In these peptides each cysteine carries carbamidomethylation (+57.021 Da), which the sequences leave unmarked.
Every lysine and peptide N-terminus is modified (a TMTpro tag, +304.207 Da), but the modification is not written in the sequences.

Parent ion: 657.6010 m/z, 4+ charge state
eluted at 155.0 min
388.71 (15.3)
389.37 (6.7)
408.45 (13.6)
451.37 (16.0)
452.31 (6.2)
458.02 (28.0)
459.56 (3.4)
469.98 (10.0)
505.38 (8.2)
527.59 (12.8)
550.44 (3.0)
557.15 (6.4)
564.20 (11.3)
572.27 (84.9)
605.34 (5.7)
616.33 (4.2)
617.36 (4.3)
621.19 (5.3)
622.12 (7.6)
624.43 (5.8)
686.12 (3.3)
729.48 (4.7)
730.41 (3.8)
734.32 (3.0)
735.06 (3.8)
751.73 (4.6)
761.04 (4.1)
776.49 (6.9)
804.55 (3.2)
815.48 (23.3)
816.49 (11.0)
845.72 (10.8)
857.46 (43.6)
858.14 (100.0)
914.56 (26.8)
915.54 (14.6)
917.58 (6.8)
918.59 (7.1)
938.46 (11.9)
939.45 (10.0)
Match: SIFYVPDMKPSMFDVSR
Certainty: 90%
Modified residues: only the fixed ones | Mass error: -1.4 ppm | Cleavages seen: 5 of 16 | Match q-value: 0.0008 | Source protein: Heat shock protein 75 kDa, mitochondrial (TRAP1, Q12931) | Location: 341-357 | Organism: Homo sapiens
Marked peaks:
388.71 (15.3) (none)
389.37 (6.7) (none)
408.45 (13.6) (b4(2+))
451.37 (16.0) (none)
452.31 (6.2) (none)
458.02 (28.0) (none)
459.56 (3.4) (none)
469.98 (10.0) (y8(2+))
505.38 (8.2) (b2)
527.59 (12.8) (none)
550.44 (3.0) (none)
557.15 (6.4) (none)
564.20 (11.3) (none)
572.27 (84.9) (y12(3+))
605.34 (5.7) (none)
616.33 (4.2) (none)
617.36 (4.3) (none)
621.19 (5.3) (none)
622.12 (7.6) (none)
624.43 (5.8) (a3)
686.12 (3.3) (y9(2+))
729.48 (4.7) (none)
730.41 (3.8) (none)
734.32 (3.0) (none)
735.06 (3.8) (none)
751.73 (4.6) (none)
761.04 (4.1) (none)
776.49 (6.9) (none)
804.55 (3.2) (none)
815.48 (23.3) (b4)
816.49 (11.0) (b4 13C)
845.72 (10.8) (b9(2+))
857.46 (43.6) (y12(2+))
858.14 (100.0) (none)
914.56 (26.8) (b5)
915.54 (14.6) (b5 13C)
917.58 (6.8) (none)
918.59 (7.1) (none)
938.46 (11.9) (y8)
939.45 (10.0) (none)

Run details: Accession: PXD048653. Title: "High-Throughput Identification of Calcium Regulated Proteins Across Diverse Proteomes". Species: Homo sapiens. Recorded for this sample: strain: HEK293T; material: cell lysate, soluble fraction after heating; treatment: thermal gradient 42-62 °C (PISA); fraction: 3. Enzyme: trypsin. The spectra come from Orbitrap Eclipse, and fragmentation was by CID. Fragment tolerance: 0.5 m/z.